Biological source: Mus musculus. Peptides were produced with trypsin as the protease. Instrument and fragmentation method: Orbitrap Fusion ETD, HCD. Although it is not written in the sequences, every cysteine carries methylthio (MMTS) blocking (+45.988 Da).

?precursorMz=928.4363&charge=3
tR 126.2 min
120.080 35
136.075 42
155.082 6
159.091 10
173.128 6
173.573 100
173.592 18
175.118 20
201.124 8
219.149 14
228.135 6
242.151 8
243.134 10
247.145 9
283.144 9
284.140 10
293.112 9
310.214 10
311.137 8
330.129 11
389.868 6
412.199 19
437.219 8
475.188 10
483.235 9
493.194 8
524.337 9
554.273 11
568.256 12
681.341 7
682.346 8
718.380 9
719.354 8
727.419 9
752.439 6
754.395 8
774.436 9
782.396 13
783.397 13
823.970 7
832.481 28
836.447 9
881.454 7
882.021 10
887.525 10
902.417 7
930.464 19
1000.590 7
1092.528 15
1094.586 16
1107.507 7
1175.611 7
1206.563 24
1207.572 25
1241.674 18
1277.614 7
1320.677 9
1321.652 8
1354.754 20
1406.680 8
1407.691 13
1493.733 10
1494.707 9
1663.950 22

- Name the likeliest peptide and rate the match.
  - EAEYMPWQAALSSLNYFTLMFDR, probability 99%

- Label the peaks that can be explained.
  136.075 = imm(Y) | 120.080 = imm(F) | 1207.572 = y9 M+1 | 1206.563 = y9 | 175.118 = y1 | 930.464 = y16-NH3 2+ | 412.199 = int(PWQ) | 1092.528 = y8 | 782.396 = y6 | 1407.691 = y11 M+1 | 568.256 = y4 | 554.273 = int(PWQAA) | 330.129 = b3 | 475.188 = b4-H2O | 159.091 = imm(W) | 1493.733 = y12 | 483.235 = int(PWQA) | 437.219 = y3 | 1406.680 = y11 | 493.194 = b4 | 681.341 = y5

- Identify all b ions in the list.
  b3 and b4.